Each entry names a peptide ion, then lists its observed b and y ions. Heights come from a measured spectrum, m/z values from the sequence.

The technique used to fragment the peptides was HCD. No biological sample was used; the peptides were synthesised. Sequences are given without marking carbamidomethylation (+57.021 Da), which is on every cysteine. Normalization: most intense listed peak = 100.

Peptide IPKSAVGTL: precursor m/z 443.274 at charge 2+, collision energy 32
132.102, 86 = y1 | 211.144, 12 = b2 | 233.150, 34 = y2 |
290.171, 8 = y3 | 339.239, 4 = b3 | 377.727, 66 = b8(2+) |
386.732, 34 = y8(2+) | 497.308, 10 = b5 | 547.309, 5 = y6 |
596.377, 29 = b6 | 653.398, 26 = b7 | 675.404, 23 = y7 |
754.446, 67 = b8 | 772.456, 100 = y8

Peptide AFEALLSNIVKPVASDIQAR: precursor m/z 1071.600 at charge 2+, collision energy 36
175.119, 12 = y1 | 219.113, 45 = b2 | 246.156, 4 = y2 |
348.155, 59 = b3 | 374.215, 5 = y3 | 419.193, 51 = b4 |
487.299, 50 = y4 | 532.277, 27 = b5 | 542.809, 2 = y10(2+) |
602.326, 4 = y5 | 645.361, 9 = b6 | 689.358, 6 = y6 |
732.393, 3 = b7 | 749.423, 2 = y14(2+) | 760.395, 9 = y7 |
805.965, 1 = y15(2+) | 846.436, 2 = b8 | 859.463, 4 = y8 |
956.516, 100 = y9 | 959.520, 4 = b9 | 1084.611, 35 = y10 |
1183.679, 40 = y11 | 1296.763, 11 = y12 | 1410.806, 12 = y13 |
1497.838, 27 = y14 | 1610.922, 11 = y15 | 1724.006, 2 = y16

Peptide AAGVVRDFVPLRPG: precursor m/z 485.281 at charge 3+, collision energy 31
143.081, 12 = b2 | 173.092, 2 = y2 | 200.103, 4 = b3 |
270.169, 20 = y5(2+) | 299.171, 1 = b4 | 329.193, 2 = y3 |
442.277, 6 = y4 | 539.330, 65 = y5 | 578.335, 17 = y10(2+) |
627.870, 5 = y11(2+) | 638.398, 2 = y6 | 656.380, 100 = y12(2+) |
669.368, 5 = b7 | 691.899, 20 = y13(2+) | 785.467, 2 = y7 |
816.436, 19 = b8 | 915.505, 5 = b9

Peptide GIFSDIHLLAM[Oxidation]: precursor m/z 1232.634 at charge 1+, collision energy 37
166.053, 5 = y1 | 171.113, 10 = b2 | 237.090, 13 = y2 |
318.181, 23 = b3 | 350.174, 3 = y3 | 405.213, 8 = b4 |
520.240, 49 = b5 | 633.324, 26 = b6 | 770.383, 100 = b7 |
883.467, 47 = b8 | 996.551, 7 = b9 | 1067.588, 2 = b10

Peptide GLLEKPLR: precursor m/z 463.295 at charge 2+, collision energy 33
171.113, 30 = b2 | 175.119, 28 = y1 | 257.179, 4 = y4(2+) |
284.197, 20 = b3 | 288.203, 2 = y2 | 321.700, 6 = y5(2+) |
378.242, 64 = y6(2+) | 385.256, 76 = y3 | 413.239, 4 = b4 |
434.784, 13 = y7(2+) | 513.351, 73 = y4 | 541.334, 1 = b5 |
642.393, 100 = y5 | 755.477, 67 = y6

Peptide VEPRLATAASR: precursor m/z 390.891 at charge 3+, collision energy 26
229.118, 8 = b2 | 333.188, 2 = y3 | 404.225, 2 = y4 |
471.778, 100 = y9(2+) | 505.273, 1 = y5 | 536.299, 8 = y10(2+)

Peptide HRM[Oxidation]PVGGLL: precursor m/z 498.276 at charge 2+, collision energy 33
132.102, 33 = y1 | 245.186, 18 = y2 | 269.631, 3 = b4(2+) |
294.167, 19 = b2 | 319.166, 22 = b5(2+) | 347.676, 15 = b6(2+) |
359.229, 1 = y4 | 376.187, 100 = b7(2+) | 432.729, 46 = b8(2+) |
441.203, 13 = b3 | 538.255, 1 = b4 | 555.350, 6 = y6 |
637.324, 14 = b5 | 694.345, 8 = b6 | 702.385, 2 = y7 |
751.367, 73 = b7 | 858.487, 6 = y8 | 864.451, 22 = b8

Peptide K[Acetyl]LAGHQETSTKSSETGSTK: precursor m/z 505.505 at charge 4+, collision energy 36
147.113, 29 = y1 | 248.160, 16 = y2 | 275.161, 4 = b5(2+) |
284.197, 23 = b2 | 335.193, 15 = y3 | 339.190, 10 = b6(2+) |
355.234, 12 = b3 | 392.214, 24 = y4 | 403.711, 6 = b7(2+) |
412.255, 4 = b4 | 454.235, 3 = b8(2+) | 462.735, 12 = y9(2+) |
493.262, 45 = y5 | 513.259, 5 = y10(2+) | 536.588, 20 = y15(3+) |
549.314, 19 = b5 | 555.596, 26 = y16(3+) | 556.775, 6 = y11(2+) |
579.275, 38 = y17(3+) | 607.299, 15 = y12(2+) | 616.969, 13 = y18(3+) |
622.304, 24 = y6 | 671.820, 14 = y13(2+) | 709.336, 50 = y7 |
735.850, 20 = y14(2+) | 796.368, 100 = y8 | 804.379, 5 = y15(2+) |
832.890, 4 = y16(2+) | 868.408, 5 = y17(2+) | 907.463, 5 = b8 |
924.463, 18 = y9 | 1112.543, 6 = y11

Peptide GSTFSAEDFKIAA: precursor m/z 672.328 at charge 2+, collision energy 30
145.061, 11 = b2 | 161.092, 91 = y2 | 246.108, 20 = b3 |
274.176, 18 = y3 | 393.177, 12 = b4 | 402.271, 53 = y4 |
480.209, 15 = b5 | 549.340, 35 = y5 | 549.777, 4 = y10(2+) |
664.366, 30 = y6 | 680.289, 8 = b7 | 793.409, 46 = y7 |
795.316, 9 = b8 | 864.446, 49 = y8 | 942.384, 19 = b9 |
951.478, 100 = y9 | 1070.479, 20 = b10 | 1098.547, 24 = y10 |
1183.563, 43 = b11

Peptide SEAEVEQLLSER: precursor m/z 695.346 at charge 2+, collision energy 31
175.119, 10 = y1 | 217.082, 62 = b2 | 288.119, 36 = b3 |
304.162, 4 = y2 | 391.194, 40 = y3 | 417.162, 30 = b4 |
487.269, 3 = y8(2+) | 504.278, 24 = y4 | 516.230, 6 = b5 |
617.362, 25 = y5 | 745.420, 38 = y6 | 874.463, 100 = y7 |
973.531, 60 = y8 | 1102.574, 28 = y9 | 1173.611, 36 = y10

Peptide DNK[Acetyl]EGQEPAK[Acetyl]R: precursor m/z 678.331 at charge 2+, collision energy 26
175.119, 13 = y1 | 230.077, 5 = b2 | 345.224, 7 = y2 |
400.183, 61 = b3 | 416.262, 4 = y3 | 513.314, 100 = y4 |
529.225, 19 = b4 | 563.796, 30 = y9(2+) | 586.247, 4 = b5 |
642.357, 36 = y5 | 714.305, 5 = b6 | 770.416, 12 = y6 |
827.437, 81 = y7 | 843.348, 14 = b7 | 956.480, 51 = y8 |
1126.585, 5 = y9 | 1181.543, 3 = b10

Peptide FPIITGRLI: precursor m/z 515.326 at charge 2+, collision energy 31
132.102, 1 = y1 | 245.128, 35 = b2 | 358.213, 18 = b3 |
393.237, 1 = b7(2+) | 441.792, 82 = y8(2+) | 449.779, 2 = b8(2+) |
458.309, 17 = y4 | 471.297, 6 = b4 | 559.356, 69 = y5 |
572.344, 1 = b5 | 672.440, 100 = y6 | 785.524, 63 = y7 |
882.577, 13 = y8

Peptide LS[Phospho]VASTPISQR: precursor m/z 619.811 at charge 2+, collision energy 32
175.119, 5 = y1 | 281.090, 5 = b2 | 300.677, 7 = y5(2+) |
303.178, 2 = y2 | 351.201, 3 = y6(2+) | 380.158, 2 = b3 |
390.210, 11 = y3 | 451.195, 2 = b4 | 503.294, 3 = y4 |
600.346, 100 = y5 | 701.394, 29 = y6 | 788.426, 71 = y7 |
859.463, 68 = y8 | 958.532, 14 = y9 | 1125.530, 1 = y10